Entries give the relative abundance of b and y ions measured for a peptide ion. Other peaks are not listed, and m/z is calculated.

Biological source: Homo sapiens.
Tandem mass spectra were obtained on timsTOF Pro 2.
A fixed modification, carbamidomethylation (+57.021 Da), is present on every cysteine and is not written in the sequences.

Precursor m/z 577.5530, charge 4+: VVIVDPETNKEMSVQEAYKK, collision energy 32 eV
891.441 100 [y15²⁺]
766.409 54 [y6]
438.271 42 [y3]
638.351 30 [y5]
433.243 28 [y7²⁺]
998.488 28 [y17²⁺]
952.510 27 [y8]
1083.550 27 [y9]
948.954 25 [y16²⁺]
526.324 23 [b5]
509.308 22 [y4]
935.467 19 [b17²⁺]
1212.593 15 [y10]
275.208 5 [y2]
312.228 5 [b3]
865.478 5 [y7]

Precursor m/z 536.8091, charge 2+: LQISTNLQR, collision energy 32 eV
831.468 100 [y7]
718.384 75 [y6]
242.150 40 [b2]
355.234 30 [b3]
416.262 30 [y3]
530.305 28 [y4]
631.352 24 [y5]
770.441 24 [b7]
959.527 20 [y8]

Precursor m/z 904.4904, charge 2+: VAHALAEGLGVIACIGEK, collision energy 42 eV
308.172 100 [b3]
677.329 51 [y6]
692.373 51 [b7]
1018.568 46 [b11]
862.478 42 [b9]
889.481 41 [y8]
790.413 37 [y7]
1429.772 26 [y14]
563.330 15 [b6]

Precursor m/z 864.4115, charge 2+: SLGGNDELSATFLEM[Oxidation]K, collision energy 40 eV
683.343 100 [y5]
423.191 57 [y3]
544.236 54 [b6]
536.275 53 [y4]
944.432 51 [b10]
855.428 50 [y7]
873.395 47 [b9]
315.166 46 [b4]
1045.480 45 [b11]
1055.544 43 [y9]
429.209 41 [b5]
784.391 39 [y6]
942.460 38 [y8]
786.363 37 [b8]
673.279 27 [b7]
1299.614 25 [y11]
1413.657 21 [y12]

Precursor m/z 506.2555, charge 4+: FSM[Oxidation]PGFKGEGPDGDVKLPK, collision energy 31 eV
484.774 100 [y9²⁺]
606.317 94 [y12²⁺]
756.461 82 [y7]
485.345 73 [y4]
350.224 70 [y6²⁺]
584.413 70 [y5]
772.409 67 [y15²⁺]
357.250 55 [y3]
871.488 51 [y8]
1211.627 48 [y12]
244.166 42 [y2]

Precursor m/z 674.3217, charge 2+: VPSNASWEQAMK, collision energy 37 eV
556.273 100 [b6]
879.403 87 [y7]
1151.515 78 [y10]
349.190 76 [y3]
1064.483 65 [y9]
871.394 61 [b8]
278.153 55 [y2]
792.371 52 [y6]
950.440 49 [y8]
1070.490 48 [b10]
999.453 45 [b9]
1201.531 42 [b11]
1248.568 42 [y11]
469.241 41 [b5]
606.292 41 [y5]
742.352 32 [b7]
477.249 32 [y4]

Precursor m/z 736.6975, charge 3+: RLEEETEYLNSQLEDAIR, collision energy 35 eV
603.310 100 [y5]
887.411 96 [b7]
1050.474 73 [b8]
1045.527 58 [y9]
1158.611 58 [y10]
682.820 53 [b11²⁺]
422.730 53 [y7²⁺]
716.394 53 [y6]
661.341 51 [y11²⁺]
803.391 50 [b13²⁺]
466.246 45 [y8²⁺]
639.304 43 [b10²⁺]
525.741 40 [b8²⁺]
528.278 40 [b4]
960.945 39 [b16²⁺]
746.849 36 [b12²⁺]
931.484 34 [y8]
474.267 33 [y4]
844.452 32 [y7]
523.267 32 [y9²⁺]
657.320 31 [b5]
1163.558 28 [b9]
582.283 27 [b9²⁺]
359.240 27 [y3]
758.368 26 [b6]
1277.601 20 [b10]
1364.633 20 [b11]
399.235 18 [b3]

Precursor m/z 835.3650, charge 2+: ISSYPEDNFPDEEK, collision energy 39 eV
617.278 100 [y5]
451.219 95 [b4]
288.155 88 [b3]
520.225 78 [y4]
276.155 78 [y2]
878.389 65 [y7]
405.198 58 [y3]
1122.459 55 [y9]
1219.511 49 [y10]
993.416 48 [y8]
1150.505 45 [b10]
1053.452 41 [b9]
1382.575 31 [y11]

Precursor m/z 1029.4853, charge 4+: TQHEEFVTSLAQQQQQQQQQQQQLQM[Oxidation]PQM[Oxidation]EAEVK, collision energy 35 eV
474.229 100 [y8²⁺]
622.301 75 [b11²⁺]
947.450 74 [y8]
772.326 73 [b6]
988.464 63 [y16²⁺]
686.331 63 [b12²⁺]
246.181 58 [y2]
575.304 58 [y5]
1180.552 58 [y19²⁺]
1436.669 57 [y23²⁺]
860.406 56 [y14²⁺]
611.776 53 [y10²⁺]
625.258 51 [b5]
814.389 51 [b14²⁺]
722.339 50 [y6]
924.435 50 [y15²⁺]
547.746 47 [y9²⁺]
1499.713 47 [b13]
1243.595 45 [b11]
1372.640 45 [y22²⁺]
1222.544 43 [y10]
1006.477 42 [b17²⁺]
375.224 38 [y3]
496.215 34 [b4]
586.783 33 [b10²⁺]
1094.486 30 [y9]
871.394 29 [b7]
1134.536 21 [b19²⁺]
1116.523 17 [y18²⁺]

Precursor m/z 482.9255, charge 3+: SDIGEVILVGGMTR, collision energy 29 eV
521.250 100 [y5]
733.403 35 [y7]
714.367 24 [b7]
502.214 22 [b5]
601.283 18 [b6]
620.318 13 [y6]
464.229 10 [y4]
846.487 10 [y8]

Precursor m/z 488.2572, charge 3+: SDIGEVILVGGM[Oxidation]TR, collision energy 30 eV
373.172 100 [b4]
316.150 62 [b3]
636.313 62 [y6]
537.245 57 [y5]
502.214 56 [b5]
601.283 49 [b6]
480.223 41 [y4]
749.397 32 [y7]
827.451 32 [b8]
714.367 25 [b7]
375.202 24 [y7²⁺]

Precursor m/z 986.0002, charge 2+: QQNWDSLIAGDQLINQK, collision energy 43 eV
985.474 100 [b8]
502.298 69 [y4]
672.274 69 [b5]
1056.511 64 [b9]
389.214 63 [y3]
1299.727 60 [y12]
986.527 46 [y9]
1099.611 43 [y10]
371.167 38 [b3]
915.489 33 [y8]
872.390 32 [b7]
615.382 29 [y5]
858.468 28 [y7]
1414.754 24 [y13]

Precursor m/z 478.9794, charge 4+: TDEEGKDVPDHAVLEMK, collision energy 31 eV
520.266 100 [y9²⁺]
690.385 72 [y6]
647.781 59 [b12²⁺]
414.226 54 [y7²⁺]
719.872 52 [y13²⁺]
217.082 48 [b2]
278.153 44 [y2]
569.800 43 [y10²⁺]
627.313 42 [y11²⁺]
520.280 39 [y4]
1039.524 36 [y9]
612.262 33 [b11²⁺]
407.196 33 [y3]
971.432 31 [b9]
619.348 29 [y5]
827.444 27 [y7]
942.471 25 [y8]
475.167 24 [b4]
775.310 21 [b7]
1086.459 7 [b10]